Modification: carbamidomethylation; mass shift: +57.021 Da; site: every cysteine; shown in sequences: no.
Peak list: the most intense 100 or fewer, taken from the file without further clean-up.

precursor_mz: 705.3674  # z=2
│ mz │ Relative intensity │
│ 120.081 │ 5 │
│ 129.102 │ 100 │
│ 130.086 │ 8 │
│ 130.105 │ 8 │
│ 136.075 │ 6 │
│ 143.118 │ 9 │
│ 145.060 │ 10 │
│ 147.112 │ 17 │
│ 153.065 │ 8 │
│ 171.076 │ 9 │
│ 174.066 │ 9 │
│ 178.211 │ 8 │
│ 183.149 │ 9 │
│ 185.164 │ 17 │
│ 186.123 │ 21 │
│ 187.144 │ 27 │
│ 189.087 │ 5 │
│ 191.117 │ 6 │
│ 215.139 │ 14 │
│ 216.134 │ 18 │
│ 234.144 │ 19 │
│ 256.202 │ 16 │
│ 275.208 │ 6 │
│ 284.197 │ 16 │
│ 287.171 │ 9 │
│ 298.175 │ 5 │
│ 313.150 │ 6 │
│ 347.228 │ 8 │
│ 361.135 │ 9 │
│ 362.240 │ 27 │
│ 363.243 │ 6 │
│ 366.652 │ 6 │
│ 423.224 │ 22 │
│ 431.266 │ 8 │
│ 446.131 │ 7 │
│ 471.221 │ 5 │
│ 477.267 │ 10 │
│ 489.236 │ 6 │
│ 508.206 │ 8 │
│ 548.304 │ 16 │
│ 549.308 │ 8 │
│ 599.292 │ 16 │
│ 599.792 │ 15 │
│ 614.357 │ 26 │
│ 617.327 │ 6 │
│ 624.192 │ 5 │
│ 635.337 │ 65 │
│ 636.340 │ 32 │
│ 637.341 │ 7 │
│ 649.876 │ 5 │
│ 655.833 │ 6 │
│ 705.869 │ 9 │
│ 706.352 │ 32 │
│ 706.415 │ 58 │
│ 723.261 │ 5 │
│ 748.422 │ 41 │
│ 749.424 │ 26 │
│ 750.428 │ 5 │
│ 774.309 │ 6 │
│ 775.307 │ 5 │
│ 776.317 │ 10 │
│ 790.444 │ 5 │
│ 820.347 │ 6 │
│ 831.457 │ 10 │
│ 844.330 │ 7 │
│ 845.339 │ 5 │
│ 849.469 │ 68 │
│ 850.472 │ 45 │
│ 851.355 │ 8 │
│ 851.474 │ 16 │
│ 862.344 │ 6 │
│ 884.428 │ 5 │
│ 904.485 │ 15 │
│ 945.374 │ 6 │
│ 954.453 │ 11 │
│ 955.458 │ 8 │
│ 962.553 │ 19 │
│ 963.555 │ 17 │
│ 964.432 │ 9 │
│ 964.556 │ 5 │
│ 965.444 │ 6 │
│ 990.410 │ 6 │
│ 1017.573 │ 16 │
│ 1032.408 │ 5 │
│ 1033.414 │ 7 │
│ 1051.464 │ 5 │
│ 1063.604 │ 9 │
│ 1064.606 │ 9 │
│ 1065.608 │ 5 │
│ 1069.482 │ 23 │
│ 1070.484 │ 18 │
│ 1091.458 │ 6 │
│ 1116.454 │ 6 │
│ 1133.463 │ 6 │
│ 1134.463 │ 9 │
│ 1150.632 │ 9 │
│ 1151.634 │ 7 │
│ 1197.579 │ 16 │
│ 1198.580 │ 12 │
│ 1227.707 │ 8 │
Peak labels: none made
Shortlist: no peptide assigned

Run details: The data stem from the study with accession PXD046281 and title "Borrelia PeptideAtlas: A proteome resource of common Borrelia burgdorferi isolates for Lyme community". Biological source: Borreliella burgdorferi. Sample conditions: run type: fraction series; strain: B31-5A4; extract: total proteome, high pH reversed-phase fractionation; fraction: fraction 13.